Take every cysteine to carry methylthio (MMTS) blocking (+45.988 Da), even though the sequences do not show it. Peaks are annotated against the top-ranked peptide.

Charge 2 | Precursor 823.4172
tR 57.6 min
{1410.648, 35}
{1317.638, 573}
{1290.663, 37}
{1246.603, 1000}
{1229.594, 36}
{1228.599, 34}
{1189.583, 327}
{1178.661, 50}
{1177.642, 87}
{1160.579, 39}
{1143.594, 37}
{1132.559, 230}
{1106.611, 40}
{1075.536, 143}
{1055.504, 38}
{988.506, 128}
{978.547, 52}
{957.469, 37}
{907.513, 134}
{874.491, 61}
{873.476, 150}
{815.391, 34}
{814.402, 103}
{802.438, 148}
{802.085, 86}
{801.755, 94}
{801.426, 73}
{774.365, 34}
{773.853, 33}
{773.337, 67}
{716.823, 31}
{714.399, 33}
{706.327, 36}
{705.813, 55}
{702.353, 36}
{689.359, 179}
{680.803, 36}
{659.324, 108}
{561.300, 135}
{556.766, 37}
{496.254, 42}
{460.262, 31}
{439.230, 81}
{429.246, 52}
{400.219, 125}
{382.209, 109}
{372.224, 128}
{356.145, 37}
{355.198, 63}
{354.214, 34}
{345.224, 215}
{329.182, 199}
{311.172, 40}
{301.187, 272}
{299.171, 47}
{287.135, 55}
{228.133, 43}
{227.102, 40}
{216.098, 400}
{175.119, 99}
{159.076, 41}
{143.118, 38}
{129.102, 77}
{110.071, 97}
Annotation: 175.12 [y_1 +R] | 345.22 [y_3 +GL] | 561.30 [y_5 +TD] | 689.36 [y_6 +Q] | 802.44 [y_7 +L] | 873.48 [y_8 +A] | 988.51 [y_9 +D] | 1075.54 [y_10 +S] | 1132.56 [y_11 +G] | 1189.58 [y_12 +G] | 1246.60 [y_13 +G] | 1317.64 [y_14 +A] | 659.32 [y_14++] | 159.08 [b_2 +TG] | 216.10 [b_3 +G] | 329.18 [b_4 +L] | 400.22 [b_5 +A] | 773.34 [b_10] | 957.47 [b_12 +AL] | 1228.60 [y_13-H2O] | 311.17 [b_4-H2O] | 382.21 [b_5-H2O] | 439.23 [b_6-H2O] | 496.25 [b_7-H2O] | 301.19 [a_4] | 372.22 [a_5] | 814.40 [prec-H2O++] | 228.13 [int(GGL)] | 299.17 [int(GGLA)] | 1229.59 [y_13-H2O isotope]
Leading candidate: TGGLAGGGSDALQTDGLR
Certainty: 0.99
Could also be: none in contention
Mods: none

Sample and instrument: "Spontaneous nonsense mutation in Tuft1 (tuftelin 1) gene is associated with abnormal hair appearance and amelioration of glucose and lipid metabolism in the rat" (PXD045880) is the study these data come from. Material from Rattus norvegicus was analysed. Recorded for this sample: strain: BXH6 recombinant inbred; material: liver; genotype: Tuft1 nonsense mutant. Digestion enzyme: trypsin. The fragmentation method was HCD, and the measurements were made on Orbitrap Exploris 480.